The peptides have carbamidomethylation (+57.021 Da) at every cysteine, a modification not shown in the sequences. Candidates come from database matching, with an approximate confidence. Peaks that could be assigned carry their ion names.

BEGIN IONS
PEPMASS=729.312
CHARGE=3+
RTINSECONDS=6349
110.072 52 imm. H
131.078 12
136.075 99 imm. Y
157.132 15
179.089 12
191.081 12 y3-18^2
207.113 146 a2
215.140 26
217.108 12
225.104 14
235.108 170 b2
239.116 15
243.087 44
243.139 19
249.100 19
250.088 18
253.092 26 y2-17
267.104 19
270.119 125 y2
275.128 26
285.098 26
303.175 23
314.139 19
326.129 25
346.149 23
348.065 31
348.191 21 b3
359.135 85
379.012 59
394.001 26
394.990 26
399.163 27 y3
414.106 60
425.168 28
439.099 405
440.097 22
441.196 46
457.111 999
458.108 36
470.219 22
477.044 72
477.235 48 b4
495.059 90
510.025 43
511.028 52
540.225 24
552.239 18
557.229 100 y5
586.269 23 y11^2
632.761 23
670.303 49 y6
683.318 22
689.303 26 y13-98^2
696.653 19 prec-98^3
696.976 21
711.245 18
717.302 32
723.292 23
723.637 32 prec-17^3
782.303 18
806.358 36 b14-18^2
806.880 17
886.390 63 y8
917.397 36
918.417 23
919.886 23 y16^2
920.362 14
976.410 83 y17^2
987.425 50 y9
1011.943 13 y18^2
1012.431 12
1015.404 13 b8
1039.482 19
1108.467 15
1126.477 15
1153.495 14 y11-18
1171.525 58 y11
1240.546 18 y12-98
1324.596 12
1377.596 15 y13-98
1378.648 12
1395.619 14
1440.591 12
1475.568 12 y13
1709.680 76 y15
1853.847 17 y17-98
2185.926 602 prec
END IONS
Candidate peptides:
1) YALEPHHS(ph)PSTSELSAEHN, probability 99%
Molecular formula: C90H133N26O36P
Share of listed intensity explained: 42%
Bond coverage: 12 of 18
Measured neutral mass: 2184.914 Da
Termini: one end was not made by the enzyme

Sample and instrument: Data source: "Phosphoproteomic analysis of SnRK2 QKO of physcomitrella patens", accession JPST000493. The sample: organism: Physcomitrella patens. The proteins were cleaved with trypsin. The experiment used TripleTOF 5600 as its mass spectrometer.